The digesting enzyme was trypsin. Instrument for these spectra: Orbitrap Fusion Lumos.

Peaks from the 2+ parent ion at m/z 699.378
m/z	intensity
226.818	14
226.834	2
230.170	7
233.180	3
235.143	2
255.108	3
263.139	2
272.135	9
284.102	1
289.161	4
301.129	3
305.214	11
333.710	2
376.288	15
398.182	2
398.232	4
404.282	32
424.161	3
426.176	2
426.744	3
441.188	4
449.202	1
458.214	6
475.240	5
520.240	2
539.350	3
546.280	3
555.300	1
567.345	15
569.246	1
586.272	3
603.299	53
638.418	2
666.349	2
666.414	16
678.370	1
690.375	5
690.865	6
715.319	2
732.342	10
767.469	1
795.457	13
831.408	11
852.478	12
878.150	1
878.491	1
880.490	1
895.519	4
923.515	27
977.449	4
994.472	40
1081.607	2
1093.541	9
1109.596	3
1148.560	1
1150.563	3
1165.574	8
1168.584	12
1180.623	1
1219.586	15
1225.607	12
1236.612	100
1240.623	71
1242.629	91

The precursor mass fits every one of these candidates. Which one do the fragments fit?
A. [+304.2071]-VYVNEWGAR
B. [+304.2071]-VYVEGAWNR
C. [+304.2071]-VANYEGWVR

B, namely [+304.2071]-VYVEGAWNR. Ion matches (b and y): 6 for A, 14 for B and 2 for C.

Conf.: very strong, 99%
Interpreted peaks: 235.143: int. YV-28, 263.139: int. YV, 272.135: y2-17, 289.161: y2, 301.129: int. WN, 305.214: intact tag, 376.288: a1, 404.282: b1, 449.202: int. YVEG, 458.214: y3-17, 475.240: y3, 539.350: a2, 546.280: y4, 567.345: b2, 586.272: y5-17, 603.299: y5, 638.418: a3, 666.414: b3, 690.375: precursor-18(2+), 690.865: precursor-17(2+), 715.319: y6-17, 732.342: y6, 795.457: b4, 831.408: y7, 852.478: b5, 895.519: a6, 923.515: b6, 977.449: y8-17, 994.472: y8, 1109.596: b7